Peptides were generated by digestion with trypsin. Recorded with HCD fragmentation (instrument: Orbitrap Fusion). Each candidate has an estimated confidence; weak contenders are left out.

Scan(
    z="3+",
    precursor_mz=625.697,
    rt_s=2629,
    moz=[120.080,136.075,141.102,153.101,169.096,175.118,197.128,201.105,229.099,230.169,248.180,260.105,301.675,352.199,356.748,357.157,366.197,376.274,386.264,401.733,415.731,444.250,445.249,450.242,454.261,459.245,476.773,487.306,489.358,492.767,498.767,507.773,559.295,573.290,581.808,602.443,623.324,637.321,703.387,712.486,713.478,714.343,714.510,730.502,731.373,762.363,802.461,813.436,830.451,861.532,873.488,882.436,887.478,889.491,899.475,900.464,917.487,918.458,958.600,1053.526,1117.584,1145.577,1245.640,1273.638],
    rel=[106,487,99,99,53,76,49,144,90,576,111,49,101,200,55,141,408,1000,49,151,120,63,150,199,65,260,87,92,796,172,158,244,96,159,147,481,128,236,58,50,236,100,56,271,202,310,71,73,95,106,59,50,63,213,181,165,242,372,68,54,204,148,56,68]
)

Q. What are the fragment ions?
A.
376.274 y1
489.358 y2
602.443 y3
730.502 y4
487.306 b2
301.675 b3^2+
731.373 b4
366.197 b4^2+
887.478 b5
444.250 b5^2+
1145.577 b7
573.290 b7^2+
1273.638 b8
637.321 b8^2+
713.478 y4-17
714.343 b4-17
703.387 a4
1245.640 a8
230.169 cleaved tag

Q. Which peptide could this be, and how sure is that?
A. EK(+229.16)DEREEQLIK(+229.16)
Estimated confidence: 90%

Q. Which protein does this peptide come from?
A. CAP-Gly domain-containing linker protein 1 (CLIP1, P30622), residues 911 to 921.

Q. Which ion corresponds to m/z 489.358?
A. It is y2 at m/z 489.358: the last 2 residues (IK), charge 1+.

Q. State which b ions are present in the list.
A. b2, b3, b4, b5, b7 and b8.

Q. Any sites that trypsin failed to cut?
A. 2, C-terminal to K2 and R5.